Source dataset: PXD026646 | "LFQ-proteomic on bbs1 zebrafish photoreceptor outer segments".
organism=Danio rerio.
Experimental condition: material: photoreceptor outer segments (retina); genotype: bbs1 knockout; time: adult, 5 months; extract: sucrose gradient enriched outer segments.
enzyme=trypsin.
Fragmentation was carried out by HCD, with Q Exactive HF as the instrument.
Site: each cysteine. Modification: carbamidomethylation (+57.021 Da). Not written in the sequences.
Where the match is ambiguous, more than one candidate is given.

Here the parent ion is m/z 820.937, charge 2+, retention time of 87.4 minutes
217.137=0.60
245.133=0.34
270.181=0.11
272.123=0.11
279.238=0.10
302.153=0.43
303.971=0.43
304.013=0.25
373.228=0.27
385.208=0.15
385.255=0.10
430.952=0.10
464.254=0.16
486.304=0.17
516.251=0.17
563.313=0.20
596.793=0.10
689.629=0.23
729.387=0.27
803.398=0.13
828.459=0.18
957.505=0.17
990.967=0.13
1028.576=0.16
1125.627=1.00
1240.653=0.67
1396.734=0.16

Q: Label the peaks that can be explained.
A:
y10: 1125.627
y11: 1240.653
a2: 217.137
b3: 302.153
b2: 245.133
y6: 729.387
y10²⁺: 563.313
y7: 828.459
y4: 486.304
b5: 516.251
y9: 1028.576
y13: 1396.734
internal LGVD: 385.208
internal GVD: 272.123
internal LGV: 270.181
y3: 385.255

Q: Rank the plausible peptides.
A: MLGVDPSLVQDTPLR
Conf.: firm, 99%
Other candidates: nothing close

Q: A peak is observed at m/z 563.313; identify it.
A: m/z 563.313, ion y10²⁺, the last 10 residues (PSLVQDTPLR), charge 2+.

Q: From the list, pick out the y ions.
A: y3, y4, y6, y7, y9, y10, y11 and y13.

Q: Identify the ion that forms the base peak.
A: Peak m/z 1125.627 -> y10: the last 10 residues (PSLVQDTPLR), charge 1+.